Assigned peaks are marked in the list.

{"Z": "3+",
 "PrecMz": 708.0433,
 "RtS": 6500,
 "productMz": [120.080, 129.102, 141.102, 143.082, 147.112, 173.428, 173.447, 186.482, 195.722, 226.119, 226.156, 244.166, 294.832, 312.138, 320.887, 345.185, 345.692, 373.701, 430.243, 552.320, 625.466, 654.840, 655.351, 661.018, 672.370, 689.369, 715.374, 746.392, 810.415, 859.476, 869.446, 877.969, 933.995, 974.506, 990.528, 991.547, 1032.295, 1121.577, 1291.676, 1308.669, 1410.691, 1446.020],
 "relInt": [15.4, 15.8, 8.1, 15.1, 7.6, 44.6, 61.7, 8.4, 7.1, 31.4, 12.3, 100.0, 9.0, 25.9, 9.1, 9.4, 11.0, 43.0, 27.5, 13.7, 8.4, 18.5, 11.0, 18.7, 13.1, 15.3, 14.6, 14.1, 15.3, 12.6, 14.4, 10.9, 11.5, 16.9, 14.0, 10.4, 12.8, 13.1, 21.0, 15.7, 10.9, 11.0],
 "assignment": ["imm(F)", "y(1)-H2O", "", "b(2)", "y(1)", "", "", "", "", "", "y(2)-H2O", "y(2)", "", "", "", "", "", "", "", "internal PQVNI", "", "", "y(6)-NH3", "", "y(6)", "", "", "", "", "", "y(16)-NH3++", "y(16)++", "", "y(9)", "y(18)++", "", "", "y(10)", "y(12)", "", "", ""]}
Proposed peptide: AAPQVNIHGLFTNSPMTVPK
Assignment confidence: 90%
Mods: none
Chemical formula: C95H152N26O27S
Monoisotopic mass: 2121.1041 Da
Precursor mass error: +1.9 ppm
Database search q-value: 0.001
Protein match: Isoform 2 of Spermatogenesis-associated protein 24 (Spata24, Q6P926-2)
Species: Mus musculus

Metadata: The specimen is from Mus musculus. Sample conditions: material: testis lysate; treatment: SLX/SLXL1 antibody immunoprecipitation. The proteins were cleaved with trypsin. Precursors were fragmented using HCD.